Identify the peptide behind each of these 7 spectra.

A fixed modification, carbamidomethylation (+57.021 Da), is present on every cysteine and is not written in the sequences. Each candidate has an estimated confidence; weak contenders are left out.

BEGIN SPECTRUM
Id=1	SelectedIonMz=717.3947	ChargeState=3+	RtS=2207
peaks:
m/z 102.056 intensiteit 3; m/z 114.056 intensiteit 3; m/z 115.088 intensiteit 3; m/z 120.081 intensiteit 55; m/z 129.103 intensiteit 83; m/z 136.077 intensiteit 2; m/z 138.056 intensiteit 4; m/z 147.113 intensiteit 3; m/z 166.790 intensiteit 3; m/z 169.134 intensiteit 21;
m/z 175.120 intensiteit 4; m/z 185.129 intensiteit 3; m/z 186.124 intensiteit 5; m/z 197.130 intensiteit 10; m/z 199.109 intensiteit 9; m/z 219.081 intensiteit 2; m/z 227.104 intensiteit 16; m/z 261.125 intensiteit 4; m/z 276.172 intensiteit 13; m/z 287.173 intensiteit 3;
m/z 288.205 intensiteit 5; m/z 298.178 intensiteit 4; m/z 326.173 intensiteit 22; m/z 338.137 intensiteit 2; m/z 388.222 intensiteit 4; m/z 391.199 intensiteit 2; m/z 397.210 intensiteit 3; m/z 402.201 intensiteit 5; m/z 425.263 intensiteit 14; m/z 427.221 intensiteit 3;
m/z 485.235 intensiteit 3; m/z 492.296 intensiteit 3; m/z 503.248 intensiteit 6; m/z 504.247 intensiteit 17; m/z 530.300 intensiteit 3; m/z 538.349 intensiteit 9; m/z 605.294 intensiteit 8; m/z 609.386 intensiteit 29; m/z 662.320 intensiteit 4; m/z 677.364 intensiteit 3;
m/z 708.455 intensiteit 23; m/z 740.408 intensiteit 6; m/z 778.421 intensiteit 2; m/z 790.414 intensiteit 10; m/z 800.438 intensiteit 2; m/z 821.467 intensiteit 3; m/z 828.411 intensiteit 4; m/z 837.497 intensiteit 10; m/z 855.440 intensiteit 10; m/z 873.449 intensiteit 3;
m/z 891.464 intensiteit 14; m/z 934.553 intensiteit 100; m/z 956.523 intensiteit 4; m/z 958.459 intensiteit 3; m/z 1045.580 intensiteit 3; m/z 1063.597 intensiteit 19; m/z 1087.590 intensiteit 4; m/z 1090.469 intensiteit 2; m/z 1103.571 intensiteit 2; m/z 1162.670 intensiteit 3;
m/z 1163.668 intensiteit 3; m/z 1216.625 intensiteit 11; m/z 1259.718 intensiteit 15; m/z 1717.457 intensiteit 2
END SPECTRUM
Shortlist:
  [+42.0106]-AFKDTGKTPVEPEVAIHRI [very strong, 99%]
Ion assignments: 102.056 [immonium E] | 114.056 [b1] | 120.081 [immonium F] | 169.134 [internal PV-CO] | 185.129 [internal AI] | 186.124 [internal GK] | 197.130 [internal PV] | 199.109 [internal TP] | 227.104 [internal EP] | 261.125 [b2] | 276.172 [internal FK] | 287.173 [internal TGK] | 288.205 [y2] | 298.178 [internal TPV] | 326.173 [internal PVE] | 388.222 [internal TGKT] | 391.199 [internal FKD] | 397.210 [internal PEVA] | 402.201 [internal KDTG] | 425.263 [y3] | 427.221 [internal TPVE] | 504.247 [b4] | 538.349 [y4] | 605.294 [b5] | 609.386 [y5] | 662.320 [b6] | 708.455 [y6] | 790.414 [b7] | 837.497 [y7] | 873.449 [b8-H2O] | 891.464 [b8] | 934.553 [y8] | 1045.580 [y9-H2O] | 1063.597 [y9] | 1087.590 [b10] | 1162.670 [y10] | 1163.668 [y10 M+1] | 1216.625 [b11] | 1259.718 [y11]

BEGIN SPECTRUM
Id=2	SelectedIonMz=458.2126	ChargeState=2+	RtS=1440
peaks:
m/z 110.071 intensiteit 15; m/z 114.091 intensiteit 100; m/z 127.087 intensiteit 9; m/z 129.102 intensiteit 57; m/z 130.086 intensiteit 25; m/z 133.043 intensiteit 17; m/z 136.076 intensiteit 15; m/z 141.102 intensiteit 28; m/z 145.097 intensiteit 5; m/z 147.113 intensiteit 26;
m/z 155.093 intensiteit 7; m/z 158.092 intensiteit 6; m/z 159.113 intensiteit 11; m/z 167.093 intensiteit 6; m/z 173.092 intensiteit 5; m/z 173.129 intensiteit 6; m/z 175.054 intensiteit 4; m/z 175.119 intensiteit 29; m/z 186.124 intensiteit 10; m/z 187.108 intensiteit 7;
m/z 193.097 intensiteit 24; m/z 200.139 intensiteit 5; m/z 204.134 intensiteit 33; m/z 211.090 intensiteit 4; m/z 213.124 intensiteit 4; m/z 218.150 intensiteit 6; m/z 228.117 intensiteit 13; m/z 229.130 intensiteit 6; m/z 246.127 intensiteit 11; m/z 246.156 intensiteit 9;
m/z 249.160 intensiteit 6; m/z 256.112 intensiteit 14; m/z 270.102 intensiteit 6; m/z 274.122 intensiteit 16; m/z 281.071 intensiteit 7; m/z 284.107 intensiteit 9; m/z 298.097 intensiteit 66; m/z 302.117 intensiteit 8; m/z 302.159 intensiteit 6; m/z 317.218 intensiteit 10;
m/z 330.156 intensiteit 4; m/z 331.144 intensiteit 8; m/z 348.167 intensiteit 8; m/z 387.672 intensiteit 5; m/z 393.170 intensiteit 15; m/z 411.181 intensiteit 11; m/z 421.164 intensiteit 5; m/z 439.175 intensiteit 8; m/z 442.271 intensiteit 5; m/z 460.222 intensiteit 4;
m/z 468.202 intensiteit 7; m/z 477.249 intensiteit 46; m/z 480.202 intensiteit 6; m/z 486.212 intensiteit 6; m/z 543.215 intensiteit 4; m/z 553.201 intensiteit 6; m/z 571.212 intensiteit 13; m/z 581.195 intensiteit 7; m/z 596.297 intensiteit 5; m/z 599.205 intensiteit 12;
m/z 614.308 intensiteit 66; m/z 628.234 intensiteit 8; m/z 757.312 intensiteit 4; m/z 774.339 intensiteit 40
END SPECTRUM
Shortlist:
  [+42.0106]-VCHCLGK [very strong, 99%]
Ion assignments: 110.071 [immonium H] | 114.091 [a1] | 129.102 [y1-H2O] | 130.086 [y1-NH3] | 133.043 [immonium C(cam)] | 147.113 [y1] | 186.124 [y2-H2O] | 187.108 [y2-NH3] | 204.134 [y2] | 270.102 [internal CH-CO] | 274.122 [a2] | 284.107 [b2-H2O] | 298.097 [internal CH] | 302.117 [b2] | 317.218 [y3] | 331.144 [internal CLG] | 387.672 [y6²⁺] | 411.181 [a3] | 421.164 [b3-H2O] | 439.175 [b3] | 460.222 [y4-NH3] | 468.202 [internal HCLG] | 477.249 [y4] | 571.212 [a4] | 581.195 [b4-H2O] | 599.205 [b4] | 614.308 [y5] | 757.312 [y6-NH3] | 774.339 [y6]

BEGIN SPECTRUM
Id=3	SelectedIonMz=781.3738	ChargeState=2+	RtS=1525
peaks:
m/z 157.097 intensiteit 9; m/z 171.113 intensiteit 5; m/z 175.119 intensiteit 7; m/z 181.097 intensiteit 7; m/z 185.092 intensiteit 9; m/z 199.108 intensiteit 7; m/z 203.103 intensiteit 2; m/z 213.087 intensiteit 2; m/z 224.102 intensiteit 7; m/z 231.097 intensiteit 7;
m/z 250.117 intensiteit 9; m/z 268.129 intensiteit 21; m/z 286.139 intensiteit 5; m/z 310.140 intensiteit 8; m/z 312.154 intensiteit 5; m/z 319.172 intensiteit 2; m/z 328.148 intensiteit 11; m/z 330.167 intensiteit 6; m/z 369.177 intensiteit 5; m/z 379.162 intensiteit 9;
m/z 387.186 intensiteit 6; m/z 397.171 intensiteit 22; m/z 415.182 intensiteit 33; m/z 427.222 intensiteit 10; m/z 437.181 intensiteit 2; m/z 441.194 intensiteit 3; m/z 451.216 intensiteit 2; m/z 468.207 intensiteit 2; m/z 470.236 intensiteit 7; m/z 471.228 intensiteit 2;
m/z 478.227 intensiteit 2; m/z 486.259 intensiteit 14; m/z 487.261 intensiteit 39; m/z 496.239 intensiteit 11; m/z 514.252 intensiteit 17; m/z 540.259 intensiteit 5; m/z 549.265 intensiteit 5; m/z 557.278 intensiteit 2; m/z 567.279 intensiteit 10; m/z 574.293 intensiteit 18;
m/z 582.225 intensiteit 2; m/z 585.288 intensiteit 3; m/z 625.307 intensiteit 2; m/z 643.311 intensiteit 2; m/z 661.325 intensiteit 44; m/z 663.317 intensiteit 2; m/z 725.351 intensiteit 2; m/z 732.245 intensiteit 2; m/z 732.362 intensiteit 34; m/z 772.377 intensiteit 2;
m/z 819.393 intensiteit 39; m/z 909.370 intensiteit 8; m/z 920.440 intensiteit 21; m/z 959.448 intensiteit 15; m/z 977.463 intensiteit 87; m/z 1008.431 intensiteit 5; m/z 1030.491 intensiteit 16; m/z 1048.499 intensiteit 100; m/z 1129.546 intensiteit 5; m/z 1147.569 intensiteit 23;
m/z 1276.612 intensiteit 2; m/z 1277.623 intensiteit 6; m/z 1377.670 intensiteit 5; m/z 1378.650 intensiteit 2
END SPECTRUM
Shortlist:
  SPTEVAGTSASSPAGSR [very strong, 99%]
Ion assignments: 157.097 [a2] | 171.113 [internal VA] | 175.119 [y1] | 181.097 [internal PT-H2O] | 185.092 [b2] | 199.108 [internal PT] | 203.103 [internal TE-CO] | 213.087 [internal TE-H2O] | 231.097 [internal TE] | 268.129 [b3-H2O] | 286.139 [b3] | 310.140 [internal PTE-H2O] | 312.154 [internal TEV-H2O] | 319.172 [y3] | 328.148 [internal PTE] | 330.167 [internal TEV] | 387.186 [a4] | 397.171 [b4-H2O] | 415.182 [b4] | 470.236 [y5-NH3] | 487.261 [y5] | 496.239 [b5-H2O] | 514.252 [b5] | 567.279 [b6-H2O] | 574.293 [y6] | 585.288 [b6] | 643.311 [y7-H2O] | 661.325 [y7] | 725.351 [b8-H2O] | 732.362 [y8] | 772.377 [p-H2O²⁺] | 819.393 [y9] | 920.440 [y10] | 959.448 [y11-H2O] | 977.463 [y11] | 1030.491 [y12-H2O] | 1048.499 [y12] | 1147.569 [y13] | 1276.612 [y14] | 1377.670 [y15]

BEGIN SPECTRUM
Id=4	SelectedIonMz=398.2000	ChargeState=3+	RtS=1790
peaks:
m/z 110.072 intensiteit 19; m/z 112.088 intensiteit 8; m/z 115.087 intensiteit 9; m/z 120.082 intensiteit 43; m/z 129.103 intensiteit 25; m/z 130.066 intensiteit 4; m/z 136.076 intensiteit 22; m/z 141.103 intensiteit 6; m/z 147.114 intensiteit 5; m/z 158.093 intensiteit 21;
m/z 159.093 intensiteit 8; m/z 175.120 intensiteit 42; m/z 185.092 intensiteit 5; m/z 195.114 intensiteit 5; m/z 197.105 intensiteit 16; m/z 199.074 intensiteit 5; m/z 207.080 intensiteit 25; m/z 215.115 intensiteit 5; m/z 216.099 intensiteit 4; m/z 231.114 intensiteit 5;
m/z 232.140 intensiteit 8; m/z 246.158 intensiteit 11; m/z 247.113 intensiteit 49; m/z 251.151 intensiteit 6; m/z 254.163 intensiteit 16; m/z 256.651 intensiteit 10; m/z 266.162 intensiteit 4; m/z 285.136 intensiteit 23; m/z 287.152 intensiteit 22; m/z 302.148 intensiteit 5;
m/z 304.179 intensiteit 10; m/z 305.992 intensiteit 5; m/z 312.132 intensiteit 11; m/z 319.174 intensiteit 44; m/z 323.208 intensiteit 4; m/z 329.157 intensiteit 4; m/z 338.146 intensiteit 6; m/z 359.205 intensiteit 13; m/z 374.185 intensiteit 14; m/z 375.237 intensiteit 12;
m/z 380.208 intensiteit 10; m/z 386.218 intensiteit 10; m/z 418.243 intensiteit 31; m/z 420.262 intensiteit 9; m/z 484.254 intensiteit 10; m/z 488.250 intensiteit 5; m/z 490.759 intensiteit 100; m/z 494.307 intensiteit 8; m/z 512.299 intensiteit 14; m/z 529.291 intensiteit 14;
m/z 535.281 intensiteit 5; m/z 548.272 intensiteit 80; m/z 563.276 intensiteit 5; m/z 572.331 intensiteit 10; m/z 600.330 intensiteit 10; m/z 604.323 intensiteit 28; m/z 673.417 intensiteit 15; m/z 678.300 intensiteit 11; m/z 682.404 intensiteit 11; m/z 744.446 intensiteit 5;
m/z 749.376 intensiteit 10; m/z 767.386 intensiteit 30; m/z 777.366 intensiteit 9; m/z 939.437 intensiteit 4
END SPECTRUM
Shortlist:
  PDGRYWVSGR [very strong, 99%]
Ion assignments: 112.088 [immonium R-NH3] | 136.076 [immonium Y] | 158.093 [y1-NH3] | 159.093 [immonium W] | 175.120 [y1] | 185.092 [a2] | 215.115 [y2-NH3] | 232.140 [y2] | 302.148 [y3-NH3] | 319.174 [y3] | 329.157 [internal DGR] | 418.243 [y4] | 490.759 [y8²⁺] | 548.272 [y9²⁺] | 563.276 [internal GRYW] | 604.323 [y5] | 749.376 [y6-H2O] | 767.386 [y6]

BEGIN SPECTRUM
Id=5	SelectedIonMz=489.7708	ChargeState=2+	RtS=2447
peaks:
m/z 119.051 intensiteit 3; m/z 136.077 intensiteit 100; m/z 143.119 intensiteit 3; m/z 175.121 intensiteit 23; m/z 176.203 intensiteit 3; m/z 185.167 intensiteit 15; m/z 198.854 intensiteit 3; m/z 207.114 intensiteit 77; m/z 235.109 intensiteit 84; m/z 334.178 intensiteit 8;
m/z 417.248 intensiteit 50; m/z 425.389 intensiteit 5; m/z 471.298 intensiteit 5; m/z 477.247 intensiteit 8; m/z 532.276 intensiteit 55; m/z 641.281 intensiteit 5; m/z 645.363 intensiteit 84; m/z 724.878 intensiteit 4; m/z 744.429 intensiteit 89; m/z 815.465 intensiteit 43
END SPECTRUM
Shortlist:
  YAVIDIER [very strong, 99%]
Ion assignments: 136.077 [immonium Y] | 175.121 [y1] | 207.114 [a2] | 235.109 [b2] | 334.178 [b3] | 417.248 [y3] | 532.276 [y4] | 645.363 [y5] | 744.429 [y6] | 815.465 [y7]

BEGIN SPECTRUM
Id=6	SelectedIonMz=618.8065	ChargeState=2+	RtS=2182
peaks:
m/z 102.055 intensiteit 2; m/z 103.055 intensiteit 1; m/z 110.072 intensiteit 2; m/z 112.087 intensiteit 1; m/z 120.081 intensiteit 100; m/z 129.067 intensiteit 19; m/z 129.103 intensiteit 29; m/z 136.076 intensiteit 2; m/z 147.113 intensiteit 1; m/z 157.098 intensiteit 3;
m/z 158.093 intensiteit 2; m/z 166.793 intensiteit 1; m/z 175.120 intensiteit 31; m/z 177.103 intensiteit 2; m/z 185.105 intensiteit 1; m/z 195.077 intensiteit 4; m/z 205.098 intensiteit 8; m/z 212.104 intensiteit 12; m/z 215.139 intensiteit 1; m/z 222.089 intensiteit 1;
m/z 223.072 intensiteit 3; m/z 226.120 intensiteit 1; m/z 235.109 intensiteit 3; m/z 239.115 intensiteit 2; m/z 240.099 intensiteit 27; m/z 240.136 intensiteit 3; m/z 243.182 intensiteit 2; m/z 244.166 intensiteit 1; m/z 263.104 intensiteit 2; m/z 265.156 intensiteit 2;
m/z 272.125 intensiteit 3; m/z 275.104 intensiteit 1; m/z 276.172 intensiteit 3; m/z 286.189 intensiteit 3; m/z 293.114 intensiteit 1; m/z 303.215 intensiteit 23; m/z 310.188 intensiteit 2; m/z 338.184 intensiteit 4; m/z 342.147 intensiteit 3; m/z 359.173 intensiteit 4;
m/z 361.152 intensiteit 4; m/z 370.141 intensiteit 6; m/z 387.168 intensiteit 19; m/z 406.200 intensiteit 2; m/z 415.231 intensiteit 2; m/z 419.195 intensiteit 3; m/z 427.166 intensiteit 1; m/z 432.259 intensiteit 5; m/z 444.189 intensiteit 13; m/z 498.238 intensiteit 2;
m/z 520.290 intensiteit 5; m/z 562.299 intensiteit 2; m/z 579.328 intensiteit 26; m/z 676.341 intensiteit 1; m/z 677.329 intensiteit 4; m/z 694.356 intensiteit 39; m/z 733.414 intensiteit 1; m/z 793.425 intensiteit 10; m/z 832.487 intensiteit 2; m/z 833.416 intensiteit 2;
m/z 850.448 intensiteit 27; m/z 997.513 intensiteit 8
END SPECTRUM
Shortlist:
  [-17.0265]-QQFGVDFEKR [very strong, 99%]
Ion assignments: 102.055 [immonium E] | 112.087 [immonium R-NH3] | 120.081 [immonium F] | 129.103 [internal GV-CO] | 157.098 [internal GV] | 158.093 [y1-NH3] | 175.120 [y1] | 177.103 [internal FG-CO] | 205.098 [internal FG] | 212.104 [a2] | 222.089 [b2-H2O] | 223.072 [b2-NH3] | 235.109 [internal DF-CO] | 240.099 [b2] | 263.104 [internal DF] | 272.125 [internal GVD] | 286.189 [y2-NH3] | 303.215 [y2] | 359.173 [a3] | 370.141 [b3-NH3] | 387.168 [b3] | 415.231 [y3-NH3] | 419.195 [internal FGVD] | 427.166 [b4-NH3] | 432.259 [y3] | 444.189 [b4] | 562.299 [y4-NH3] | 579.328 [y4] | 676.341 [y5-H2O] | 677.329 [y5-NH3] | 694.356 [y5] | 793.425 [y6] | 833.416 [y7-NH3] | 850.448 [y7] | 997.513 [y8]

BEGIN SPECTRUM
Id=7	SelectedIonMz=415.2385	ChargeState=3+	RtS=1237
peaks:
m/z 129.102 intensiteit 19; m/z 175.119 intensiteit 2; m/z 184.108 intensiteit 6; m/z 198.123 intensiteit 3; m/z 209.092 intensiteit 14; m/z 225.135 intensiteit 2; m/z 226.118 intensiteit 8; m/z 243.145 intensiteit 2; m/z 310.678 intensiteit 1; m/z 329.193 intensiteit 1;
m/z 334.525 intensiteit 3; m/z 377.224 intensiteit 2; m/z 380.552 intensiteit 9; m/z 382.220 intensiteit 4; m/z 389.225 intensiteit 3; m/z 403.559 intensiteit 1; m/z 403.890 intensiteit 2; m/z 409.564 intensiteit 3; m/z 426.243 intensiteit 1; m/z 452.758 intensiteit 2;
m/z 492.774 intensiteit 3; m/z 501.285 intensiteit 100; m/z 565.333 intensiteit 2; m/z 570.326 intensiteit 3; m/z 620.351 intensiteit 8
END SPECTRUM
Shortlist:
  NKPQRPPPPGR [very strong, 99%]
Ion assignments: 175.119 [y1] | 225.135 [b2-H2O] | 226.118 [b2-NH3] | 243.145 [b2] | 310.678 [y6²⁺] | 329.193 [y3] | 334.525 [y9³⁺] | 377.224 [y10³⁺] | 382.220 [internal PQR] | 409.564 [p-NH3³⁺] | 426.243 [y4] | 452.758 [y8²⁺] | 492.774 [y9-NH3²⁺] | 501.285 [y9²⁺] | 565.333 [y10²⁺] | 620.351 [y6]

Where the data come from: The origin of the sample is Homo sapiens. How were the ions fragmented? By HCD.